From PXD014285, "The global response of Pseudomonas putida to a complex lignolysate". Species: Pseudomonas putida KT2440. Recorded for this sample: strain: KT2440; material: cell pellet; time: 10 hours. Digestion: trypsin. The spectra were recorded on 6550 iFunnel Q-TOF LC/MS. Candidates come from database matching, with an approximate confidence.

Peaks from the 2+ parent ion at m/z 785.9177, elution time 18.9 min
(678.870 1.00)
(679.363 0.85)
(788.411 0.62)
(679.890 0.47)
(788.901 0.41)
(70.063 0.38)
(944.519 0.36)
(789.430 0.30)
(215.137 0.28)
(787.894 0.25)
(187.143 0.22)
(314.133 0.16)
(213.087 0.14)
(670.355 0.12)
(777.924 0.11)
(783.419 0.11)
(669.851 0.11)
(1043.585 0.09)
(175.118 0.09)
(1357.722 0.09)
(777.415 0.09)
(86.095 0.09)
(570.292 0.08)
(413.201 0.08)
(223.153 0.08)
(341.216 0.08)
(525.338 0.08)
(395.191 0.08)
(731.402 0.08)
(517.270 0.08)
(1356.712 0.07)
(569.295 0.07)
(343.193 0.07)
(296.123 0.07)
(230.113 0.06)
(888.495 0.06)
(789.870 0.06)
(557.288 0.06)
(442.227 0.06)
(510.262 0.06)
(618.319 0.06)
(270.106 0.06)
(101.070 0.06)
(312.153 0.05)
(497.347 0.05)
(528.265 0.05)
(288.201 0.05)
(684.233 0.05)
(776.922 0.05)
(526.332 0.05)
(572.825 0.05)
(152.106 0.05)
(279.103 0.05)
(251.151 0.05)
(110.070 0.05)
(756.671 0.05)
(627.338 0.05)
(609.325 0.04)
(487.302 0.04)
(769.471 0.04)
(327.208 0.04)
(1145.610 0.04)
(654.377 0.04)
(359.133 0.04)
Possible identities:
1. ITPDTVGVGLTNEVR, very high, 99%
Monoisotopic mass: 1569.8362 Da
Precursor error: -9.8 ppm
Explained intensity: 54%
Organism: Pseudomonas putida
Peak assignments: y1 at 175.12 | y4 at 517.27 | y5 at 618.32 | y6 at 731.40 | y7 at 788.41 | y9 at 944.52 | y10 at 1043.59 | y11 2+ at 572.83 | y13 at 1356.71 | y13 2+ at 678.87 | b2 at 215.14 | b5 at 528.27 | b6 at 627.34 | b8 at 783.42 | y13-H2O 2+ at 669.85 | y13-NH3 2+ at 670.36 | b5-H2O at 510.26 | b6-H2O at 609.33 | a2 at 187.14 | prec-H2O 2+ at 776.92 | prec-NH3 2+ at 777.42 | PD internal at 213.09 | TPD-H2O internal at 296.12 | TPD internal at 314.13 | PDTV internal at 413.20 | PDTVGV internal at 569.30 | imm(P) at 70.06 | imm(L/I) at 86.10 | y13 M+1 at 1357.72